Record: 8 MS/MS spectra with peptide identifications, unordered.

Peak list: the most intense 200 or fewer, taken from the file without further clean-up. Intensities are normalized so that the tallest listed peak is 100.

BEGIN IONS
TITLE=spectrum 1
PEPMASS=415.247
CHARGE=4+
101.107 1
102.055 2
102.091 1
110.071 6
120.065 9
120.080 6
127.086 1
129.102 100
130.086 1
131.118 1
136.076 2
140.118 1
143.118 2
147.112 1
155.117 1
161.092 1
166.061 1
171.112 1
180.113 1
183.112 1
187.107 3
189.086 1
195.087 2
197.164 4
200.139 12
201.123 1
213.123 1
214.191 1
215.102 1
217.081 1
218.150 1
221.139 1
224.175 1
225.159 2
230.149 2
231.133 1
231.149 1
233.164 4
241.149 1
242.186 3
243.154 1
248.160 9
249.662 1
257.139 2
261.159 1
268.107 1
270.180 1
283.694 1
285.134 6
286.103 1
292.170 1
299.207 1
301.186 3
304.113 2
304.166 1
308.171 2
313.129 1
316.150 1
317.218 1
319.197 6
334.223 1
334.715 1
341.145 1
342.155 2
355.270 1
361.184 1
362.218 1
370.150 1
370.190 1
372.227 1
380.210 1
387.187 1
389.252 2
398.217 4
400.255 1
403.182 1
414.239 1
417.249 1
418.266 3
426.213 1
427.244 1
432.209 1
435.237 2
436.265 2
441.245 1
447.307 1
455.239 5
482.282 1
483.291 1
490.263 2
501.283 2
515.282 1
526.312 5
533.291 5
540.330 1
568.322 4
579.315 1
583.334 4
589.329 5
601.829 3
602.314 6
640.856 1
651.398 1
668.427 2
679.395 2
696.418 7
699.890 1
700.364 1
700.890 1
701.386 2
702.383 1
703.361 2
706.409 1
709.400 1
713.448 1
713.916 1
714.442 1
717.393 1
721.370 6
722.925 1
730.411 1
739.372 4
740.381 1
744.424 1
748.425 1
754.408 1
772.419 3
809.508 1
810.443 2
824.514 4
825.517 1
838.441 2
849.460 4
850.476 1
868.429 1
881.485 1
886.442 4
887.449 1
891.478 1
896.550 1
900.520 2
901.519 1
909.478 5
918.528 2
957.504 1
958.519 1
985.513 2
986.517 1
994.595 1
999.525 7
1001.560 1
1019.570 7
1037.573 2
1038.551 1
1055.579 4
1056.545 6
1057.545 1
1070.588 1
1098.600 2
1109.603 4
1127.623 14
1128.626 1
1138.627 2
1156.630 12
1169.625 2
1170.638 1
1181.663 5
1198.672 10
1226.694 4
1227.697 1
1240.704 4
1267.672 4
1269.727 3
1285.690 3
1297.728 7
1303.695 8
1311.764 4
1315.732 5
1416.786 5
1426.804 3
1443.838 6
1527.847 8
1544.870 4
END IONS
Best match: IKIFHGLKSTDVAKT [99%]
Explained peaks:
m/z 101.107: immonium K
m/z 102.055: y1-H2O
m/z 110.071: immonium H
m/z 120.065: y1
m/z 120.080: immonium F
m/z 201.123: y4-NH3++
m/z 214.191: a2
m/z 224.175: b2-H2O
m/z 225.159: b2-NH3
m/z 230.149: y2-H2O
m/z 231.133: y2-NH3
m/z 242.186: b2
m/z 248.160: y2
m/z 286.103: int(STD-H2O)
m/z 299.207: int(GLK)
m/z 301.186: y3-H2O
m/z 304.113: int(STD)
m/z 308.171: int(HGL)
m/z 316.150: int(TDV)
m/z 319.197: y3
m/z 342.155: int(FHG)
m/z 355.270: b3
m/z 387.187: int(TDVA)
m/z 389.252: int(KIF)
m/z 398.217: int(IFH)
m/z 400.255: y4-H2O
m/z 403.182: int(STDV)
m/z 418.266: y4
m/z 432.209: int(KSTD)
m/z 435.237: y12+++
m/z 436.265: int(HGLK)
m/z 455.239: int(IFHG)
m/z 501.283: y10-H2O++
m/z 515.282: y5-H2O
m/z 526.312: int(KIFH)
m/z 533.291: y5
m/z 668.427: a6
m/z 679.395: b6-NH3
m/z 696.418: b6
m/z 699.890: y13-H2O++
m/z 703.361: y7-H2O
m/z 721.370: y7
m/z 809.508: b7
m/z 849.460: y8
m/z 1001.560: y10-H2O
m/z 1019.570: y10
m/z 1138.627: y11-H2O
m/z 1156.630: y11
m/z 1240.704: b11
m/z 1285.690: y12-H2O
m/z 1303.695: y12
m/z 1416.786: y13
m/z 1527.847: y14-NH3
m/z 1544.870: y14

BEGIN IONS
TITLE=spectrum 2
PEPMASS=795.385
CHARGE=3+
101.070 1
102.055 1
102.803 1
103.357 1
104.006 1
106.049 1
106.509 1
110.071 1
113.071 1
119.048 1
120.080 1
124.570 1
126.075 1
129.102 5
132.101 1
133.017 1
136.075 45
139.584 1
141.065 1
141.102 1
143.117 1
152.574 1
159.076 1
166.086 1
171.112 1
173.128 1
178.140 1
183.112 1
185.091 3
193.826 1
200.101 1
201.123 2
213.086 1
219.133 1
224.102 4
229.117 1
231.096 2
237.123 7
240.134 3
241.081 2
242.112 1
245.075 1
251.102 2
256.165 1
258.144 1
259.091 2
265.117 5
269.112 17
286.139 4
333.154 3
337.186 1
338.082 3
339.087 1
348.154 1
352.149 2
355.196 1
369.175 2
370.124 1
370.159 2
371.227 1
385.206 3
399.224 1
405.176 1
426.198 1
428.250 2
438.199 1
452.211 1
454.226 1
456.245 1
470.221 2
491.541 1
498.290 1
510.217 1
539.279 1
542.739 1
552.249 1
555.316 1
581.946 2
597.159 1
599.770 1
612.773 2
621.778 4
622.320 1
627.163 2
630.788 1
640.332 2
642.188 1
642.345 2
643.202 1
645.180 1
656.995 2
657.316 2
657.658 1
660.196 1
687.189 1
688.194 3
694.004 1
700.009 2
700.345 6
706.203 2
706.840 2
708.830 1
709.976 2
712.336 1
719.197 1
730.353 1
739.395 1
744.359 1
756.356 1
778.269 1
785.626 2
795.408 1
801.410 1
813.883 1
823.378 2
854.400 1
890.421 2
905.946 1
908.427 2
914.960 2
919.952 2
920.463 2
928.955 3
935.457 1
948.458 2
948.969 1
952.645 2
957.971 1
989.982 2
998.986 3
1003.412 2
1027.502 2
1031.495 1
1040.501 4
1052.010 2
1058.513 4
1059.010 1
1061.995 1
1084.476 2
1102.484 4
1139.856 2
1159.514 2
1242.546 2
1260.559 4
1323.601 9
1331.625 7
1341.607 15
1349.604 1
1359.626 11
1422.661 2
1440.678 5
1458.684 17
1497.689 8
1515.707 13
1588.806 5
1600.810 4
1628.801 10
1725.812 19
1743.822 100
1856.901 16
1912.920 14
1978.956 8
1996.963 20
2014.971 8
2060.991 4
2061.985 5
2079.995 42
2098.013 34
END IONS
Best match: EEEDKKEDVGTVVGIDLGTTYS [99%]
Explained peaks:
m/z 102.055: a1
m/z 106.049: y1
m/z 136.075: immonium Y
m/z 141.065: int(GT-H2O)
m/z 143.117: int(GI-CO)
m/z 159.076: int(GT)
m/z 171.112: int(GI)
m/z 173.128: int(TV-CO)
m/z 183.112: int(TV-H2O)
m/z 201.123: int(TV)
m/z 229.117: int(ID)
m/z 231.096: a2
m/z 237.123: int(TY-CO)
m/z 240.134: int(KE-H2O)
m/z 241.081: b2-H2O
m/z 245.075: int(ED)
m/z 251.102: y2-H2O
m/z 256.165: int(VVG)
m/z 258.144: int(KE)
m/z 259.091: b2
m/z 265.117: int(TY)
m/z 269.112: y2
m/z 286.139: int(GID)
m/z 352.149: y3-H2O
m/z 370.124: b3-H2O
m/z 370.159: y3
m/z 385.206: int(VGID)
m/z 399.224: int(GIDL)
m/z 510.217: y5-H2O
m/z 542.739: b9-H2O++
m/z 621.778: b11-H2O++
m/z 908.427: y9-H2O
m/z 919.952: b17-H2O++
m/z 928.955: b17++
m/z 948.458: b18-H2O++
m/z 998.986: b19-H2O++
m/z 1003.412: b8
m/z 1058.513: b20++
m/z 1059.010: b20++ isotope
m/z 1084.476: b9-H2O
m/z 1102.484: b9
m/z 1159.514: b10
m/z 1242.546: b11-H2O
m/z 1260.559: b11
m/z 1331.625: a12
m/z 1341.607: b12-H2O
m/z 1359.626: b12
m/z 1440.678: b13-H2O
m/z 1458.684: b13
m/z 1497.689: b14-H2O
m/z 1515.707: b14
m/z 1628.801: b15
m/z 1725.812: b16-H2O
m/z 1743.822: b16
m/z 1856.901: b17
m/z 1996.963: b19-H2O
m/z 2014.971: b19
m/z 2098.013: b20-H2O

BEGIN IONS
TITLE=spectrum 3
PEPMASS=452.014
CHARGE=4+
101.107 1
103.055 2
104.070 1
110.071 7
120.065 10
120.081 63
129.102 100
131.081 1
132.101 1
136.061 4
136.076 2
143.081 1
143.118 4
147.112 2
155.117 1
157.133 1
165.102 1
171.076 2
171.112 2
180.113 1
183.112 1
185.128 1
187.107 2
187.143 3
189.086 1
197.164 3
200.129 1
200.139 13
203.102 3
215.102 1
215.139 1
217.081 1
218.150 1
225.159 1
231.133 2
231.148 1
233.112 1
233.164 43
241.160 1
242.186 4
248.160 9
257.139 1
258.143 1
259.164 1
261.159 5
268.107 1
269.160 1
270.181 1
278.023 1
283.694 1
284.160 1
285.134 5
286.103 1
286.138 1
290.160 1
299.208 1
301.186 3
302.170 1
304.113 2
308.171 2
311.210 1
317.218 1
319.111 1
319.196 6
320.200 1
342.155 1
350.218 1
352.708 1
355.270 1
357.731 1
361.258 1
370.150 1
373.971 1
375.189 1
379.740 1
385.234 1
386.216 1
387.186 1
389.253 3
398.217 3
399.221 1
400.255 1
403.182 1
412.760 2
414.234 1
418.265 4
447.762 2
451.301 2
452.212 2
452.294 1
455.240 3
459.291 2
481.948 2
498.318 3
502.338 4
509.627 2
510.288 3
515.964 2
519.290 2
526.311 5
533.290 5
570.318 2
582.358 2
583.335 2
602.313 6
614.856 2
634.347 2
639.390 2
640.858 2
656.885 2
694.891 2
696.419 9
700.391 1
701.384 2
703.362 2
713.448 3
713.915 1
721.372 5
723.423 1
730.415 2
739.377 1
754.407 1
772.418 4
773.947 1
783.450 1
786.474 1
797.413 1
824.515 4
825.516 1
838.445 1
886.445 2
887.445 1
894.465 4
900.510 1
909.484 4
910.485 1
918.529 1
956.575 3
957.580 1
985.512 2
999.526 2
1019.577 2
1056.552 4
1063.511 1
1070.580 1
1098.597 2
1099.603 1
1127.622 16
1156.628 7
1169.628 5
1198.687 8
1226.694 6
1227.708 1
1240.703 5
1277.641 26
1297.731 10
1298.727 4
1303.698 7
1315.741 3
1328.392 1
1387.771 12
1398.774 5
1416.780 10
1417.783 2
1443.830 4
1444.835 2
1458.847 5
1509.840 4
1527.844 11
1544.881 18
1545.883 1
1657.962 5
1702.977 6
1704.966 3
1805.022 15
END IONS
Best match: FIKIFHGLKSTDVAKT [99%]
Explained peaks:
m/z 101.107: immonium K
m/z 110.071: immonium H
m/z 120.065: y1
m/z 120.081: immonium F
m/z 143.118: int(GL-CO)
m/z 171.076: int(ST-H2O)
m/z 171.112: int(GL)
m/z 187.107: int(DV-CO)
m/z 189.086: int(ST)
m/z 200.139: int(AK)
m/z 215.102: int(DV)
m/z 217.081: int(TD)
m/z 231.133: y2-NH3
m/z 233.164: a2
m/z 242.186: int(IK)
m/z 248.160: y2
m/z 257.139: int(FH-CO)
m/z 261.159: b2
m/z 285.134: int(FH)
m/z 286.103: int(STD-H2O)
m/z 286.138: int(DVA)
m/z 299.208: int(GLK)
m/z 301.186: y3-H2O
m/z 302.170: y3-NH3
m/z 304.113: int(STD)
m/z 308.171: int(HGL)
m/z 319.196: y3
m/z 320.200: y3 isotope
m/z 342.155: int(FHG)
m/z 355.270: int(IKI)
m/z 361.258: a3
m/z 386.216: y11+++
m/z 387.186: int(TDVA)
m/z 389.253: b3
m/z 398.217: int(IFH)
m/z 399.221: int(IFH) isotope
m/z 400.255: y4-H2O
m/z 403.182: int(STDV)
m/z 414.234: int(DVAK)
m/z 418.265: y4
m/z 455.240: int(IFHG)
m/z 502.338: b4
m/z 510.288: y10++
m/z 526.311: int(KIFH)
m/z 533.290: y5
m/z 703.362: y7-H2O
m/z 721.372: y7
m/z 956.575: b8
m/z 957.580: b8 isotope
m/z 1019.577: y10
m/z 1156.628: y11
m/z 1303.698: y12
m/z 1387.771: b12
m/z 1398.774: y13-H2O
m/z 1416.780: y13
m/z 1417.783: y13 isotope
m/z 1527.844: y14-NH3
m/z 1544.881: y14
m/z 1545.883: y14 isotope
m/z 1657.962: y15
m/z 1805.022: parent

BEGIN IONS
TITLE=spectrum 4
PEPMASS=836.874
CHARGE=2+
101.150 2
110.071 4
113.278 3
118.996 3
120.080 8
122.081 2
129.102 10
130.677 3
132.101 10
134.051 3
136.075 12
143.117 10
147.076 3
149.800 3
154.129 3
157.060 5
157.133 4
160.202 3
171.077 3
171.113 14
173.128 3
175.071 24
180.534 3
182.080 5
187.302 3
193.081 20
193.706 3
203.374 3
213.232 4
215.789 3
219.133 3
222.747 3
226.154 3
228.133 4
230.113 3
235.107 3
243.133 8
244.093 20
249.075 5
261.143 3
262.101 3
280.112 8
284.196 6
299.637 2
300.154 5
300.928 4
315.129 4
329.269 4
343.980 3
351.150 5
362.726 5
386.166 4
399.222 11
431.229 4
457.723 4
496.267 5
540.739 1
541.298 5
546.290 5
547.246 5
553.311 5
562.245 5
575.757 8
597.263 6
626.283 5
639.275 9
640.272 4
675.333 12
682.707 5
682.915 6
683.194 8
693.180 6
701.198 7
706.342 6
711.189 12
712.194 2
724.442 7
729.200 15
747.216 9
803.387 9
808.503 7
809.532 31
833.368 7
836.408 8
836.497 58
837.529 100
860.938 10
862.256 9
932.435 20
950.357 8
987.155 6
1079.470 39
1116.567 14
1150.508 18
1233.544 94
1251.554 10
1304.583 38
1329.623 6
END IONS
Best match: VALDFEQEM(ox)ATAASSS [99%]
Explained peaks:
m/z 120.080: immonium F
m/z 143.117: a2
m/z 171.113: b2
m/z 175.071: y2-H2O
m/z 193.081: y2
m/z 230.113: int(AAS)
m/z 262.101: y3-H2O
m/z 280.112: y3
m/z 284.196: b3
m/z 300.154: int(ALD)
m/z 351.150: y4
m/z 399.222: b4
m/z 546.290: b5
m/z 675.333: b6
m/z 803.387: b7
m/z 932.435: b8
m/z 1079.470: b9
m/z 1150.508: b10
m/z 1233.544: b11-H2O
m/z 1251.554: b11
m/z 1304.583: b12-H2O
m/z 1329.623: b13-CH4SO

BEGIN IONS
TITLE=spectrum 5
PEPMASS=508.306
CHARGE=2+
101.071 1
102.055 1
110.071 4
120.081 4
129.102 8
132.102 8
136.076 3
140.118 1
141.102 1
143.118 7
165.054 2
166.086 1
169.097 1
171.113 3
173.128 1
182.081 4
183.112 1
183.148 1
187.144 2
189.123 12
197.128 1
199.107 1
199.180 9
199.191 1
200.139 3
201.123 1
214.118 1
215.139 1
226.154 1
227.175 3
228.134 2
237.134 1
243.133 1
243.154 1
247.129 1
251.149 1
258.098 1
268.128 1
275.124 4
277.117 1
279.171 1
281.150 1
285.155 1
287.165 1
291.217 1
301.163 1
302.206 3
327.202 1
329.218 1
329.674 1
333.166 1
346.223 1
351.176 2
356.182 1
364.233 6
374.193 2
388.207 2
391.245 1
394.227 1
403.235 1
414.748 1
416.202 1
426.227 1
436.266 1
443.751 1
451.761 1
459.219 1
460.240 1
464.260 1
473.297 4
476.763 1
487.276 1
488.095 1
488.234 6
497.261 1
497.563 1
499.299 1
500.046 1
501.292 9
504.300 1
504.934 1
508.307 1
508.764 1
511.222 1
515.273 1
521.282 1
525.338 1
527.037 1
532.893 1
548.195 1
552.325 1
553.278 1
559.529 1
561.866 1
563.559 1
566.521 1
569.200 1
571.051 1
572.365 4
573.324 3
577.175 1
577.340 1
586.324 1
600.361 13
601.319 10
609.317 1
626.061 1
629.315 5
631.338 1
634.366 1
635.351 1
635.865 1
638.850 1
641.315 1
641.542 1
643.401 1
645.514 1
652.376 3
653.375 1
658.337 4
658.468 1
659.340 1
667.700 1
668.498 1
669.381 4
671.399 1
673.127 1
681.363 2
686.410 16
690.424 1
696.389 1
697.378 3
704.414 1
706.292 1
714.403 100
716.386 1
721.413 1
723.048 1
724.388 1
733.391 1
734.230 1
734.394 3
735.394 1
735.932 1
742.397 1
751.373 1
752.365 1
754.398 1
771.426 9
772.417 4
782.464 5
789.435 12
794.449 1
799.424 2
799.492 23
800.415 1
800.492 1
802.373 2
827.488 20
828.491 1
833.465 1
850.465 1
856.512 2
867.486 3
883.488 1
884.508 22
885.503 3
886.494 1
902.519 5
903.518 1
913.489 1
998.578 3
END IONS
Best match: ILHHVNIGL [99%]
Explained peaks:
m/z 110.071: immonium H
m/z 132.102: y1
m/z 171.113: y2-H2O
m/z 189.123: y2
m/z 199.180: a2
m/z 200.139: int(NI-CO)
m/z 214.118: int(VN)
m/z 227.175: b2
m/z 228.134: int(NI)
m/z 237.134: int(HV)
m/z 247.129: int(HH-CO)
m/z 251.149: b4++
m/z 275.124: int(HH)
m/z 285.155: int(NIG)
m/z 302.206: y3
m/z 327.202: int(VNI)
m/z 346.223: b3-H2O
m/z 351.176: int(HVN)
m/z 364.233: b3
m/z 374.193: int(HHV)
m/z 388.207: int(LHH)
m/z 451.761: y8++
m/z 464.260: int(HVNI)
m/z 473.297: a4
m/z 487.276: int(LHHV)
m/z 488.234: int(HHVN)
m/z 499.299: parent-H2O++
m/z 501.292: b4
m/z 508.307: parent++
m/z 572.365: a5
m/z 600.361: b5
m/z 635.351: y6-NH3
m/z 652.376: y6
m/z 653.375: y6 isotope
m/z 686.410: a6
m/z 696.389: b6-H2O
m/z 697.378: b6-NH3
m/z 714.403: b6
m/z 789.435: y7
m/z 799.492: a7
m/z 800.492: a7 isotope
m/z 827.488: b7
m/z 828.491: b7 isotope
m/z 856.512: a8
m/z 867.486: b8-NH3
m/z 884.508: b8
m/z 902.519: y8
m/z 903.518: y8 isotope

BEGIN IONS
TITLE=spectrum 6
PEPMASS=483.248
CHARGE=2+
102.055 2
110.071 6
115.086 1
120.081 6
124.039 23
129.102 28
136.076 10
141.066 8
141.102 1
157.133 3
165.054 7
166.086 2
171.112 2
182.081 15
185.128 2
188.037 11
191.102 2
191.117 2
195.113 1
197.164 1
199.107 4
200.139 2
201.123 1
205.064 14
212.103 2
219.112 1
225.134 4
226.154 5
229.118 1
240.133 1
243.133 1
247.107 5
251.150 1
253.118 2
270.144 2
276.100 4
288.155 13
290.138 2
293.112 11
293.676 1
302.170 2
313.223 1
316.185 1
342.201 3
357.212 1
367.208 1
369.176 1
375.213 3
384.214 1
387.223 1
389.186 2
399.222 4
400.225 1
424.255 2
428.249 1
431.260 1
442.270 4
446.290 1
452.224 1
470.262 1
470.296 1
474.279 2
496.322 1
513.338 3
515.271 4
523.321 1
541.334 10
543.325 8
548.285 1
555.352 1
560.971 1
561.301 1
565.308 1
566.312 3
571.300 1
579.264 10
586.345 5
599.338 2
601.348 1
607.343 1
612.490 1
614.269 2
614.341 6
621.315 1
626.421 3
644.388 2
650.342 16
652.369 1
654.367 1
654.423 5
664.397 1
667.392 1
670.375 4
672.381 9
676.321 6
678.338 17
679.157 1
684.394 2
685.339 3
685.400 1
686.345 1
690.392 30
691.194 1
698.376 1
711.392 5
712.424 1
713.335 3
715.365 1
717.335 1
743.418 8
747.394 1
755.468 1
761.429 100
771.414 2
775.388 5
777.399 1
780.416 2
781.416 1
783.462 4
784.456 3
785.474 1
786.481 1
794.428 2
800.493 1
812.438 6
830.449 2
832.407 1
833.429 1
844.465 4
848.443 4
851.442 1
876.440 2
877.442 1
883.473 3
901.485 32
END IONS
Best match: GM(ox)AFRVPTA [99%]
Explained peaks:
m/z 120.081: immonium F
m/z 141.066: b2-CH4SO
m/z 191.102: y2
m/z 205.064: b2
m/z 212.103: b3-CH4SO
m/z 270.144: y3-H2O
m/z 276.100: b3
m/z 288.155: y3
m/z 290.138: b5++
m/z 375.213: int(AFR)
m/z 387.223: y4
m/z 474.279: int(AFRV)
m/z 515.271: b5-CH4SO
m/z 543.325: y5
m/z 579.264: b5
m/z 614.341: b6-CH4SO
m/z 650.342: a6
m/z 672.381: y6-H2O
m/z 678.338: b6
m/z 690.392: y6
m/z 711.392: b7-CH4SO
m/z 743.418: y7-H2O
m/z 747.394: a7
m/z 761.429: y7
m/z 775.388: b7
m/z 812.438: b8-CH4SO
m/z 844.465: y8-CH4SO
m/z 848.443: a8
m/z 876.440: b8
m/z 877.442: b8 isotope

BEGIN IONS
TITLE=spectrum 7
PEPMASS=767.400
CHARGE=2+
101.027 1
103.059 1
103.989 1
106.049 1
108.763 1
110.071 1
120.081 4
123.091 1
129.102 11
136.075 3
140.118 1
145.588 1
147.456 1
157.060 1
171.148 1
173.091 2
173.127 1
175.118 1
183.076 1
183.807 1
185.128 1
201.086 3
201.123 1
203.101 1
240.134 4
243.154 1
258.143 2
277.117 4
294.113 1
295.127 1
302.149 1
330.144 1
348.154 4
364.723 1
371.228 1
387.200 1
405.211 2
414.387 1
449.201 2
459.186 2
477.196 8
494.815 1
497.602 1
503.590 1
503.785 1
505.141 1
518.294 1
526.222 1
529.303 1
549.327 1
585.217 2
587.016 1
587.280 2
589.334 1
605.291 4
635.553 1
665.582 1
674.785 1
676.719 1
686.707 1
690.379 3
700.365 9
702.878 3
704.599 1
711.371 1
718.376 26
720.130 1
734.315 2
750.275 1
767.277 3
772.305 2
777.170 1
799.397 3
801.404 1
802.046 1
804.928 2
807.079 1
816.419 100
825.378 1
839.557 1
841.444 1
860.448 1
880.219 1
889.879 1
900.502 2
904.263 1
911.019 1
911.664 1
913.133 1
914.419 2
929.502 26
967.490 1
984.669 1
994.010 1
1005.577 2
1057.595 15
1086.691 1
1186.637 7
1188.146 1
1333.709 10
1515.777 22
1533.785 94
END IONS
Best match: EAFEKIPSETLNR [99%]
Explained peaks:
m/z 120.081: immonium F
m/z 173.091: a2
m/z 175.118: y1
m/z 183.076: b2-H2O
m/z 201.086: b2
m/z 240.134: int(EK-H2O)
m/z 258.143: int(EK)
m/z 277.117: int(FE)
m/z 330.144: b3-H2O
m/z 348.154: b3
m/z 371.228: int(EKI)
m/z 387.200: int(FEK-H2O)
m/z 405.211: int(FEK)
m/z 449.201: a4
m/z 459.186: b4-H2O
m/z 477.196: b4
m/z 518.294: int(FEKI)
m/z 529.303: y9++
m/z 587.280: b5-H2O
m/z 605.291: b5
m/z 690.379: a6
m/z 700.365: b6-H2O
m/z 702.878: y12++
m/z 718.376: b6
m/z 799.397: y7-NH3
m/z 816.419: y7
m/z 929.502: y8
m/z 1057.595: y9
m/z 1186.637: y10
m/z 1333.709: y11
m/z 1533.785: parent

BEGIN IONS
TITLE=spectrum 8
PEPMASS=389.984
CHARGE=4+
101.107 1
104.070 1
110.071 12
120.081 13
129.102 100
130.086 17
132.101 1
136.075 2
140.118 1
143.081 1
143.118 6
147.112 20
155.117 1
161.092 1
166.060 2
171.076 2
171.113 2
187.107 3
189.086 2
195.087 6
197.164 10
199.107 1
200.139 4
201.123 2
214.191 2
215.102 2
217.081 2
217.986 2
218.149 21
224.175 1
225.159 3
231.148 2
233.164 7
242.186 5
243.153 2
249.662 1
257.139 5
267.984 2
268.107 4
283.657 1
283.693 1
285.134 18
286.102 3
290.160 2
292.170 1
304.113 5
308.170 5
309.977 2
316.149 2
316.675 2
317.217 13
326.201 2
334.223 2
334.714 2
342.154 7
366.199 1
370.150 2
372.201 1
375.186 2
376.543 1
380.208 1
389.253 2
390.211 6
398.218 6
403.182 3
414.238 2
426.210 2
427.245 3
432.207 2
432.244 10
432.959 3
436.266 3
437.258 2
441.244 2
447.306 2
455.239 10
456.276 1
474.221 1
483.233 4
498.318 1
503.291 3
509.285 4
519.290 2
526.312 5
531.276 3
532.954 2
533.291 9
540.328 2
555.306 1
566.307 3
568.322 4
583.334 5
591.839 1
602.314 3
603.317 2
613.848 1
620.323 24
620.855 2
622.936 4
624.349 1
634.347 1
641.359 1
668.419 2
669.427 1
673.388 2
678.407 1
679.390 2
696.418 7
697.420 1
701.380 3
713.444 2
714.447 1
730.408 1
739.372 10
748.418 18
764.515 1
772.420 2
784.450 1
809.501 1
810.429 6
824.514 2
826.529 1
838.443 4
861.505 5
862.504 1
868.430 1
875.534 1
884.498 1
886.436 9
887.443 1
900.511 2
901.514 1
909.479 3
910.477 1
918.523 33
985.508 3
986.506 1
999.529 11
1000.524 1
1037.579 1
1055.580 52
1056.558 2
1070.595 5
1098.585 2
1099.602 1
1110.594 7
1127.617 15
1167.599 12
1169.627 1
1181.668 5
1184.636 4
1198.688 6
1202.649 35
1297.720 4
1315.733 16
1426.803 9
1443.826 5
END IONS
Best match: IKIFHGLKSTDVAK [99%]
Explained peaks:
m/z 101.107: immonium K
m/z 110.071: immonium H
m/z 120.081: immonium F
m/z 129.102: y1-H2O
m/z 130.086: y1-NH3
m/z 143.118: int(GL-CO)
m/z 147.112: y1
m/z 161.092: int(ST-CO)
m/z 171.076: int(ST-H2O)
m/z 171.113: int(GL)
m/z 187.107: int(DV-CO)
m/z 189.086: int(ST)
m/z 195.087: int(HG)
m/z 200.139: y2-H2O
m/z 201.123: y2-NH3
m/z 214.191: a2
m/z 215.102: int(DV)
m/z 217.081: int(TD)
m/z 218.149: y2
m/z 224.175: b2-H2O
m/z 225.159: b2-NH3
m/z 242.186: b2
m/z 257.139: int(FH-CO)
m/z 285.134: int(FH)
m/z 286.102: int(STD-H2O)
m/z 304.113: int(STD)
m/z 308.170: int(HGL)
m/z 316.149: int(TDV)
m/z 317.217: y3
m/z 342.154: int(FHG)
m/z 366.199: y7-NH3++
m/z 389.253: int(KIF)
m/z 398.218: int(IFH)
m/z 403.182: int(STDV)
m/z 414.238: b11+++
m/z 432.207: int(KSTD)
m/z 432.244: y4
m/z 436.266: int(HGLK)
m/z 455.239: int(IFHG)
m/z 519.290: y10-H2O++
m/z 526.312: int(KIFH)
m/z 533.291: y5
m/z 602.314: y6-H2O
m/z 603.317: y6-H2O isotope
m/z 620.323: y6
m/z 620.855: b11++
m/z 668.419: a6
m/z 669.427: a6 isotope
m/z 678.407: b6-H2O
m/z 679.390: b6-NH3
m/z 696.418: b6
m/z 697.420: b6 isotope
m/z 730.408: y7-H2O
m/z 748.418: y7
m/z 809.501: b7
m/z 861.505: y8
m/z 862.504: y8 isotope
m/z 900.511: y9-H2O
m/z 901.514: y9-H2O isotope
m/z 918.523: y9
m/z 1037.579: y10-H2O
m/z 1055.580: y10
m/z 1184.636: y11-H2O
m/z 1202.649: y11
m/z 1297.720: y12-H2O
m/z 1315.733: y12
m/z 1426.803: y13-NH3
m/z 1443.826: y13

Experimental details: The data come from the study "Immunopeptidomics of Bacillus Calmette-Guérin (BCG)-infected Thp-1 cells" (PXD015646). Which protease was used? None; the peptides were measured undigested. MS/MS acquired on Orbitrap Fusion Lumos.